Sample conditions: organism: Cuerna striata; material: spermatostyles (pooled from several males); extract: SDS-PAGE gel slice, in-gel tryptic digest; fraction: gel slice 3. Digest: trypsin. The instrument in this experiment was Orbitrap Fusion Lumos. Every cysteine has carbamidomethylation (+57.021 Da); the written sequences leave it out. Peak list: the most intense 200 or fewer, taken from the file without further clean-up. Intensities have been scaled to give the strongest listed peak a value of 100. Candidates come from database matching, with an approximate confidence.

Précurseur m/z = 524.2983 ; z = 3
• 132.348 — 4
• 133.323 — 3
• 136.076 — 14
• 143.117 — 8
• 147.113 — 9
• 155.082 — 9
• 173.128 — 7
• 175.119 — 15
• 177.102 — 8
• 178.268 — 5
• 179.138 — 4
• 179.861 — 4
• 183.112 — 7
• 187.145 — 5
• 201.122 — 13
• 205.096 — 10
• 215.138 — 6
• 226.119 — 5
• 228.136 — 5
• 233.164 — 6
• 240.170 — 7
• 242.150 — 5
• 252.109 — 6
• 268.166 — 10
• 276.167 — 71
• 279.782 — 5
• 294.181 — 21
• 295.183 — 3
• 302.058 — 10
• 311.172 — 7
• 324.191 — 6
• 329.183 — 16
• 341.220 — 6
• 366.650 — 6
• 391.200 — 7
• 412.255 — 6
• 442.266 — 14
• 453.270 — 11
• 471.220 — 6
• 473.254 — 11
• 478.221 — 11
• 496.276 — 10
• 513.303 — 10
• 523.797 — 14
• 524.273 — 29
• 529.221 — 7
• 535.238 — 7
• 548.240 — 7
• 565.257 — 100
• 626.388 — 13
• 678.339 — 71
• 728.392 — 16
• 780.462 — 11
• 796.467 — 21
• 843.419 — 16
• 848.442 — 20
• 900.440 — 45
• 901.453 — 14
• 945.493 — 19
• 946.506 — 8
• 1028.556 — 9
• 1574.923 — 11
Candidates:
1) ITNLLAPGILSSDTR, 98%
Elemental formula: C68H119N19O23
Monoisotopic mass: 1569.8726 Da
Bond coverage: 12 of 14
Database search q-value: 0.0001
Measured neutral mass: 1569.873 Da
Assigned peaks: {"155.082": "PG internal", "173.128": "LS-CO internal", "175.119": "y1", "183.112": "LS-H2O internal", "187.145": "a2", "201.122": "LS internal", "215.138": "b2", "226.119": "APG internal", "228.136": "NL internal", "268.166": "PGI internal", "276.167": "y2", "311.172": "b3-H2O", "329.183": "b3", "341.220": "NLL internal", "391.200": "y3", "412.255": "NLLA internal", "442.266": "b4", "473.254": "y9++", "478.221": "y4", "565.257": "y5", "626.388": "b6", "678.339": "y6", "780.462": "b8", "848.442": "y8", "945.493": "y9"}